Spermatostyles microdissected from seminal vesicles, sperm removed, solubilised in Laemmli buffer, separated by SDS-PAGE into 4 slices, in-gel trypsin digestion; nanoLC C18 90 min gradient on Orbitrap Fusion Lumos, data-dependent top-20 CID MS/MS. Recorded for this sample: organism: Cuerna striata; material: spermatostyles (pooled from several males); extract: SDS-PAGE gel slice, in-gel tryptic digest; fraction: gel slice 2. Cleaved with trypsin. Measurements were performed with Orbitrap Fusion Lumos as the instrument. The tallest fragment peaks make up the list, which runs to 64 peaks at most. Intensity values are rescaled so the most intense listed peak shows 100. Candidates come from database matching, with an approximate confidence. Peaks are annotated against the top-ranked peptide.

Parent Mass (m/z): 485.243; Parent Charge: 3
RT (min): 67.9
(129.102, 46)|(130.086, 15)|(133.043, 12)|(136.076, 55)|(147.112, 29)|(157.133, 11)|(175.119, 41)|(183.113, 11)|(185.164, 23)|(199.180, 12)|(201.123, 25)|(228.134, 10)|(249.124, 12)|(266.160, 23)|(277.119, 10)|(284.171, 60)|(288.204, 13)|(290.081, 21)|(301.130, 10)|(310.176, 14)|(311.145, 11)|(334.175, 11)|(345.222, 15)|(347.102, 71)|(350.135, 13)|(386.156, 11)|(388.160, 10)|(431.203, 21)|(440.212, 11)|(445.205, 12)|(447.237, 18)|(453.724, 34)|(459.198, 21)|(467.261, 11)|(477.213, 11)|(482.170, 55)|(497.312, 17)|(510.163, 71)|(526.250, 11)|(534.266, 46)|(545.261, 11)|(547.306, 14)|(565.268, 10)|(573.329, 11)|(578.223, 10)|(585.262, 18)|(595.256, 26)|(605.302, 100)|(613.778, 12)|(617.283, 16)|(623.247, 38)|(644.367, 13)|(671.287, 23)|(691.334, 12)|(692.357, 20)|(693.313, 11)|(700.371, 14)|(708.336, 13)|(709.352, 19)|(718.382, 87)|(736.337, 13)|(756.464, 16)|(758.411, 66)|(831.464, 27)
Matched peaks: y1 (147.112), y2 (284.171), y3 (447.237), y4 (534.266), y5 (605.302), y6 (718.382), y7 (831.464), b2 (290.081), b3 (347.102), b4 (510.163), b5 (623.247), b6 (736.337), y1-H2O (129.102), y1-NH3 (130.086), y2-H2O (266.160), y6-H2O (700.371), a1 (133.043), a4 (482.170), a5 (595.256), a6 (708.336), int(YH) (301.130), int(GYI) (334.175), int(EGY) (350.135), int(SYH) (388.160), int(ASYH) (459.198), Y immonium (136.076)
Proposed peptide: C[Carbamidomethyl]EGYILLASYHK
Probability correct: 0.99
Alternative assignments: none in contention
PTMs: carbamidomethylation on C1
Elemental formula: C66H100N16O19S
Monoisotopic mass: 1452.7071 Da
Intensity explained: 59%
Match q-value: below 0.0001
Protein: Tetratricopeptide repeat protein 29 (g.19467, A0A1B6EWT9)
Residues: 351-362